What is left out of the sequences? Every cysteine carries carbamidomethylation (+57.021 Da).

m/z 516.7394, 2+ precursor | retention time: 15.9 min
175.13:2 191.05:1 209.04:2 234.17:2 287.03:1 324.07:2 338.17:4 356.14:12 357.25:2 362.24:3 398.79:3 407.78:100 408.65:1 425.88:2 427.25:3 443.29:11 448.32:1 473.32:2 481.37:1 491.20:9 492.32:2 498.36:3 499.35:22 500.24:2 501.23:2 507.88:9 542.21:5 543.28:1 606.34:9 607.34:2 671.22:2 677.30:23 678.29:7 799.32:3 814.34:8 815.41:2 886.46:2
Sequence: FAHADEGASK - 0.99
Elemental formula: C44H65N13O16; Calculated monoisotopic mass: 1031.4672 Da; Mass error: -2.9 ppm; Bonds covered: 8 of 9; From protein: 34 kDa antigenic protein homolog (Rv0954, P9WIR9); Position in protein: 26-35; Taxon: Mycobacterium tuberculosis; Precursor neutral mass: 1031.464 Da; Termini: one end was not made by the enzyme; Order taken from the database: G7-A8
Ion assignments: 234.17 is y2, 338.17 is b3-H2O, 356.14 is b3, 357.25 is b3 13C, 362.24 is y4, 398.79 is y8-H2O(2+), 407.78 is y8(2+), 427.25 is b4, 443.29 is y9(2+), 491.20 is y5, 492.32 is y5 13C, 507.88 is prec-H2O(2+), 542.21 is b5, 543.28 is b5 13C, 606.34 is y6, 607.34 is y6 13C, 671.22 is b6, 677.30 is y7, 678.29 is y7 13C, 799.32 is b8, 814.34 is y8, 815.41 is y8 13C, 886.46 is b9

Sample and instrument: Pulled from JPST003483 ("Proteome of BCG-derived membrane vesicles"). Organism: Mycobacterium tuberculosis variant bovis BCG. Conditions of this sample: strain: BCG; material: membrane vesicles; extract: SDS-PAGE in-gel tryptic digest. Enzyme used for proteolysis: trypsin. Instrument: LTQ Orbitrap Velos Pro. MS2 resolution: low (0.5 m/z tolerance).